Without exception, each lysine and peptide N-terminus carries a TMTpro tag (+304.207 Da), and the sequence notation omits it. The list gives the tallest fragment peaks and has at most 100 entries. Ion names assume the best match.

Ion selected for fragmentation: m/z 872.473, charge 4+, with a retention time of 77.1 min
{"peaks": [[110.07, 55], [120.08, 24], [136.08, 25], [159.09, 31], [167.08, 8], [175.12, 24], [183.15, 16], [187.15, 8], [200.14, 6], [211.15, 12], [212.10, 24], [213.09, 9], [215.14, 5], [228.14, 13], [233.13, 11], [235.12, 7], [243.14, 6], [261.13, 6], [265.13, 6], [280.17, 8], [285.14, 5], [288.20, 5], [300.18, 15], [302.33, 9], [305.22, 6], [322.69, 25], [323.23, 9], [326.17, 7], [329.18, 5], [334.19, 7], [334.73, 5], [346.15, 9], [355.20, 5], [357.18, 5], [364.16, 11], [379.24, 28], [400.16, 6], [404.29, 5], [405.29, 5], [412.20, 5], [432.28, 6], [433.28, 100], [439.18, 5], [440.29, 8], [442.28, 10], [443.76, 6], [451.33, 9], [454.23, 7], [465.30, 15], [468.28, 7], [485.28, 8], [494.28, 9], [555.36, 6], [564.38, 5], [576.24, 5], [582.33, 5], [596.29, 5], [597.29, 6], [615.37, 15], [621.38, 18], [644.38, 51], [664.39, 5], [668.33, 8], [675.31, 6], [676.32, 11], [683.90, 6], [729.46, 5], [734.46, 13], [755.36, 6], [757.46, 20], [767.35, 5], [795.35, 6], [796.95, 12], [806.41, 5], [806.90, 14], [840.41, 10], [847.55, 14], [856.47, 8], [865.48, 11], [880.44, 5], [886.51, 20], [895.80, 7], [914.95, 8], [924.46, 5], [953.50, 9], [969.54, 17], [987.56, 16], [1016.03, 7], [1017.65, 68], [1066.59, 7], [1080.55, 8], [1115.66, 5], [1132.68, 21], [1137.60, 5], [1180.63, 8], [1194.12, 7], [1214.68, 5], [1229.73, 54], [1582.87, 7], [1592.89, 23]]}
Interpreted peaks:
175.12	y1 +R
288.20	y2 +L
621.38	y5 +GYI
734.46	y6 +I
847.55	y7 +L
1017.65	y9 +GI
1132.68	y10 +N(+0.98)
1229.73	y11 +P
615.37	y11^2
683.90	y12^2 +H
1592.89	y14 +PE
796.95	y14^2
865.48	y15^2 +H
1016.03	y17^2 +WD
1080.55	y18^2 +E
1194.12	y20^2 +NL
644.38	b3 +QPN
757.46	b4 +L
886.51	b5 +E
987.56	b6 +T
1214.68	b8 +IN
1115.66	y10-NH3
856.47	y15-H2O^2
969.54	b6-H2O
729.46	a4
187.15	int(TI-CO)
200.14	int(NL-CO)
212.10	int(PN)
213.09	int(PN(+0.98))
215.14	int(TI)
228.14	int(NL)
235.12	int(HP)
243.14	int(LE)
329.18	int(TIN)
346.15	int(HPE-H2O)
357.18	int(NLE)
364.16	int(HPE)
439.18	int(WDH)
454.23	int(PNLE)
576.24	int(PEHPN(+0.98))
110.07	imm H
136.08	imm Y
159.09	imm W
Best hit: QPNLETINLEWDHPEHPN(+0.98)GILIGYILR 99%
PTMs: deamidation on N18; Molecular formula: C153[13C]7H245N39[15N]2O46; Calculated mass: 3485.8268 Da; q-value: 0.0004

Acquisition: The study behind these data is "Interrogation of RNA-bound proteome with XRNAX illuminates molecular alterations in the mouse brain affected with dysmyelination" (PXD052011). organism=Mus musculus. Conditions of this sample: material: whole brain. Peptides were generated by digestion with trypsin. Instrument and fragmentation method: Q Exactive HF-X, HCD.